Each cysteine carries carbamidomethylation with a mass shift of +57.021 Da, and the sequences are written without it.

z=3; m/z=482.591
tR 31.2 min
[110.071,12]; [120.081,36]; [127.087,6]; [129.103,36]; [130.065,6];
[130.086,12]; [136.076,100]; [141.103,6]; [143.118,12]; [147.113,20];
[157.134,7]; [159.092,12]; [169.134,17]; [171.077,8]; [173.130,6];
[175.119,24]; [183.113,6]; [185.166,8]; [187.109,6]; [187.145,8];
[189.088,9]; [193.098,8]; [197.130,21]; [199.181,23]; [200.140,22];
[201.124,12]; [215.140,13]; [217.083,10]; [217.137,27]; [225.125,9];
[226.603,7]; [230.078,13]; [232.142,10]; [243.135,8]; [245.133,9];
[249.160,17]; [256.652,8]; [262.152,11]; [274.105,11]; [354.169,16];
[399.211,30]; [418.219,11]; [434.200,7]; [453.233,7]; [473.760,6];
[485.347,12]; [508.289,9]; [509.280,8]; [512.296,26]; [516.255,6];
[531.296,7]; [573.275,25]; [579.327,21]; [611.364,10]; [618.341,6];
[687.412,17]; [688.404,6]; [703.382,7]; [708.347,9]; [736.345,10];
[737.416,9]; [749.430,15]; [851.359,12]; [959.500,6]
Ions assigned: y1 +K = 147.113, y4 +PLK = 485.347, y8 = 959.500, b2 +IM = 245.133, y1-H2O = 129.103, y1-NH3 = 130.086, a2 = 217.137
Call: IMLEEETDPLKK
Probability correct: 0.90
Chemical formula: C63H108N14O22S; Theoretical neutral mass: 1444.7483 Da; Matched intensity: 14%; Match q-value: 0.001

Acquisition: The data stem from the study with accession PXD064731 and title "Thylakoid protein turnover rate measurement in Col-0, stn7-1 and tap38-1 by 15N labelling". Sample organism: Arabidopsis thaliana. Sample conditions: strain: Col-0; genotype: wild type; treatment: 15N metabolic labelling. Protease used: trypsin. These are HCD spectra acquired on Orbitrap Exploris 240.